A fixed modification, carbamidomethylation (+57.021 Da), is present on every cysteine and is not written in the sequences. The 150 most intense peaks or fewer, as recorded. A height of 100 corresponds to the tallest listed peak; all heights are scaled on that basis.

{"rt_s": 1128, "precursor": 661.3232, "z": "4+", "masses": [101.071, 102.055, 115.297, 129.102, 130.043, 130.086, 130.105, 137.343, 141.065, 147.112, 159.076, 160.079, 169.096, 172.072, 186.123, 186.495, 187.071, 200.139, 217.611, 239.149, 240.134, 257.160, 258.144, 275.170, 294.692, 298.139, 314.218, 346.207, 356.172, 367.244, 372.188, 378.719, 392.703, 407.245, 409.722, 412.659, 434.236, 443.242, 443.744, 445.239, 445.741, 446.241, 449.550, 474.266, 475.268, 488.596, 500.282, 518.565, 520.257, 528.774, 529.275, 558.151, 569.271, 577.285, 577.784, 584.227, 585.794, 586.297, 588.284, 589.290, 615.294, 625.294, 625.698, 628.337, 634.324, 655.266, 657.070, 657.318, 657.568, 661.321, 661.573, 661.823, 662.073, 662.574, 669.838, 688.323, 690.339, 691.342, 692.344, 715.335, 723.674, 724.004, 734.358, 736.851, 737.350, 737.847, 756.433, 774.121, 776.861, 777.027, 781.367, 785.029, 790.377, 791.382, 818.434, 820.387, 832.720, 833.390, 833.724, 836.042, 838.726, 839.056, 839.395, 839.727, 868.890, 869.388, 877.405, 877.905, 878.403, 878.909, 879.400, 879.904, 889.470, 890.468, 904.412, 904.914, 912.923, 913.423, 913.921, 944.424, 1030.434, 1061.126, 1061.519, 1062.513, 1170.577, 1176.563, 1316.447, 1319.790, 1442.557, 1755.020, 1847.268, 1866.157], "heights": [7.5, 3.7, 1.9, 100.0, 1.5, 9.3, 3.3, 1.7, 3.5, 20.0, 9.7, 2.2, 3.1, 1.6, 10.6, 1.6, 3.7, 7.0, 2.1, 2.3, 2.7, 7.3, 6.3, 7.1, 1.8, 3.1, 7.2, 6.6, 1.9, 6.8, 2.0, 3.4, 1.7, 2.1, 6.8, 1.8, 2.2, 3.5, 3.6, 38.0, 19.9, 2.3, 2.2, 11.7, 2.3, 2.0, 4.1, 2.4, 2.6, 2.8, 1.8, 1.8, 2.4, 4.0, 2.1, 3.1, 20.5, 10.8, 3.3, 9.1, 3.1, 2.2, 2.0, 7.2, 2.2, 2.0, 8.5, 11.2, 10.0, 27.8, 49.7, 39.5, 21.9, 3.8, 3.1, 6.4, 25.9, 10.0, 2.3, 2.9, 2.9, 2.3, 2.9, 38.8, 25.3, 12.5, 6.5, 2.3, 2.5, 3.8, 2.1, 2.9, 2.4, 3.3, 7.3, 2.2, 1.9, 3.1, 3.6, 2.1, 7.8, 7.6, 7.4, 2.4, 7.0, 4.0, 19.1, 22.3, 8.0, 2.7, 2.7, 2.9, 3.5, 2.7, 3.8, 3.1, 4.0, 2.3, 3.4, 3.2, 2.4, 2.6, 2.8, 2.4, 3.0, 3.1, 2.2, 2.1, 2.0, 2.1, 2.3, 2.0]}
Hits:
1) KGKADAGKEGNNPAENGDAKTDQAQK [confident]
Modifications: none
Error: -2.1 ppm
Cleavages seen: 21 of 25
Source protein: Non-histone chromosomal protein HMG-17 (HMGN2, P05204)
Protein's organism: Homo sapiens
Observed mass: 2641.264 Da
Residues the ladder does not order: A4-D5, A6-G7, G10-N11, G17-D18
Annotated peaks:
Q immonium 101.071
E immonium 102.055
y1-H2O 129.102
y1-NH3 130.086
y1-H2O iso1 130.105
y1 147.112
AD-CO internal 159.076
AD-CO internal iso1 160.079
b2-NH3 169.096
GN internal 172.072
b2 186.123
AD internal 187.071
KA internal 200.139
y2-H2O 257.160
y2-NH3 258.144
y2 275.170
PAE internal 298.139
b3 314.218
y3 346.207
b4-H2O 367.244
GKAD internal 372.188
b8(2+) 378.719
y7(2+) 409.722
b9-H2O(2+) 434.236
b9(2+) 443.242
b9(2+) iso1 443.744
y8(2+) 445.239
y8(2+) iso1 445.741
y8(2+) iso2 446.241
y4 474.266
y4 iso1 475.268
b5 500.282
b11-NH3(2+) 520.257
b11(2+) 528.774
b11(2+) iso1 529.275
b12-NH3(2+) 577.285
b12-NH3(2+) iso1 577.784
PAENGD internal 584.227
b12(2+) 585.794
b12(2+) iso1 586.297
y11(2+) 588.284
y5 589.290
b7 628.337
b13(2+) 634.324
p-NH3(4+) 657.070
p-NH3(4+) iso1 657.318
p-NH3(4+) iso2 657.568
p(4+) 661.321
p(4+) iso1 661.573
p(4+) iso2 661.823
p(4+) iso3 662.073
b14(2+) 669.838
y13(2+) 688.323
y6 690.339
y6 iso1 691.342
y6 iso2 692.344
b22(3+) 723.674
b22(3+) iso1 724.004
b15(2+) 734.358
y14(2+) 736.851
y14(2+) iso1 737.350
y14(2+) iso2 737.847
b8 756.433
y23(3+) 777.027
b16(2+) 791.382
y7 818.434
b25(3+) 832.720
y25(3+) 838.726
y25(3+) iso1 839.056
y25(3+) iso2 839.395
y25(3+) iso3 839.727
b18-NH3(2+) 868.890
b18-NH3(2+) iso1 869.388
b18(2+) 877.405
b18(2+) iso1 877.905
b18(2+) iso2 878.403
b18(2+) iso3 878.909
y8 889.470
y8 iso1 890.468
b19-NH3(2+) 904.412
b19-NH3(2+) iso1 904.914
b19(2+) 912.923
b19(2+) iso1 913.423
b19(2+) iso2 913.921
y10 1061.519
y10 iso1 1062.513
b12 1170.577

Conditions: Organism of origin: Homo sapiens. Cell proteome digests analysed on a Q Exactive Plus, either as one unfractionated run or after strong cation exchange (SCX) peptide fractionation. Recorded for this sample: method: strong cation exchange fractionation; extract: strong cation exchange peptide fraction; fraction: SCX fraction 5. Proteolytic enzyme: trypsin. Fragmented by HCD.